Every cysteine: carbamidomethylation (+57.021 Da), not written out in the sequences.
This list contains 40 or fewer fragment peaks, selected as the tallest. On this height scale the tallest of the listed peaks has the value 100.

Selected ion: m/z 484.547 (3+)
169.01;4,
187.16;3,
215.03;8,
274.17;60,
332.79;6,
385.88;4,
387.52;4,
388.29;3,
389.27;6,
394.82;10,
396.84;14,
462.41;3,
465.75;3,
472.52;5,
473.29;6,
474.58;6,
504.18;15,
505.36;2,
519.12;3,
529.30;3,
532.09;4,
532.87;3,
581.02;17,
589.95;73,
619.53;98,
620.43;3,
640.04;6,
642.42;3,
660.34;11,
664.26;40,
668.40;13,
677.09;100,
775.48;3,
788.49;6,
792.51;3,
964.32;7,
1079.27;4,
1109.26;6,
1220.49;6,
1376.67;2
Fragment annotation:
  274.17 y2
  389.27 y3
  504.18 y4
  664.26 y5
  332.79 y5²⁺
  792.51 y6
  396.84 y6²⁺
  462.41 y7²⁺
  1109.26 y9
  619.53 y10²⁺
  677.09 y11²⁺
  215.03 b2
  529.30 b5
  660.34 b6
  788.49 b7
  394.82 b7²⁺
  474.58 b8²⁺
  532.09 b9²⁺
  589.95 b10²⁺
  1220.49 y10-NH3
  642.42 b6-H2O
  385.88 b7-H2O²⁺
  465.75 b8-H2O²⁺
  581.02 b10-H2O²⁺
  187.16 a2
  505.36 y4 isotope
Proposed peptide: VDKEGMQCDDVR (0.99)
Modified residues: only the fixed ones
Matched intensity: 88%
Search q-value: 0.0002
Organism: Trichonephila clavipes
Order not shown by the fragments: E4-G5, V11-R12

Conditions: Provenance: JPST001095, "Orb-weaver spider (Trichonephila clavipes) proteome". Sample from Trichonephila clavipes. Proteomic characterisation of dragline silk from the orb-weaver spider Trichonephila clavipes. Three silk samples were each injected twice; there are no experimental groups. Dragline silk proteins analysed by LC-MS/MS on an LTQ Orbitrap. Sample conditions: material: dragline silk. The enzyme used for digestion was trypsin. Data acquired on LTQ Orbitrap. Low-resolution MS/MS; allow 0.5 m/z on fragment masses.